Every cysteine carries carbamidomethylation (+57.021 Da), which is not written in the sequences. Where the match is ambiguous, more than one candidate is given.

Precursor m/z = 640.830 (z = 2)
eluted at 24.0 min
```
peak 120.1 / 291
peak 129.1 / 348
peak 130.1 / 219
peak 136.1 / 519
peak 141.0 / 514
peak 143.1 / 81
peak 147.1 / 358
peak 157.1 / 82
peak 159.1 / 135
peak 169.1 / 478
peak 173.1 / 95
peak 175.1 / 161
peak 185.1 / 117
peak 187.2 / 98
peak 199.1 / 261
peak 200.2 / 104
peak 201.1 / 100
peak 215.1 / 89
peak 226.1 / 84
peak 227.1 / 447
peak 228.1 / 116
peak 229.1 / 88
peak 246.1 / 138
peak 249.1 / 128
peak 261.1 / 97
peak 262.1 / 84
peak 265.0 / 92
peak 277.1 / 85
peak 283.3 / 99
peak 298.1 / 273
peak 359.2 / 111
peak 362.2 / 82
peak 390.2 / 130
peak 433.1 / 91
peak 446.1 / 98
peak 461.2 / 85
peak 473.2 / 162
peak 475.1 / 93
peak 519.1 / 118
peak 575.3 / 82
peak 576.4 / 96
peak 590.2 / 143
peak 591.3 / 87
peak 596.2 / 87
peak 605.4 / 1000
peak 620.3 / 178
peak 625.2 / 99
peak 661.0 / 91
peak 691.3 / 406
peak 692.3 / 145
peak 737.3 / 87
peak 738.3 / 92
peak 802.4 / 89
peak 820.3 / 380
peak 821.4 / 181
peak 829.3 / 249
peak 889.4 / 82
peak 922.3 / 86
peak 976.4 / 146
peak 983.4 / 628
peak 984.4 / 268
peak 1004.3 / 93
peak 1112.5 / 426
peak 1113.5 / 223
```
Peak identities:
- 147.1: y1
- 246.1: y2
- 359.2: y3
- 473.2: y4
- 620.3: y5
- 691.3: y6
- 820.3: y7
- 983.4: y8
- 1112.5: y9
- 605.4: y10^2+
- 169.1: b2
- 298.1: b3
- 461.2: b4
- 590.2: b5
- 922.3: b8
- 129.1: y1-18
- 141.0: a2
- 433.1: a4
- 120.1: Imm-F
- 136.1: Imm-Y
- 692.3: y6 isotope
- 821.4: y7 isotope
- 984.4: y8 isotope
- 1113.5: y9 isotope
Hits:
1. APEYEAFNLVK, firm, 99%
Modified residues: none | Elemental formula: C60H89N13O18 | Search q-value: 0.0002 | Organism: Drosophila melanogaster

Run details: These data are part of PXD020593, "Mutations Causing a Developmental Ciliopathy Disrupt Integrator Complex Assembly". The study covers Drosophila melanogaster and Homo sapiens. Proteolysis was carried out with trypsin. Measured on Orbitrap Fusion. Low-resolution MS/MS; allow 0.5 m/z on fragment masses.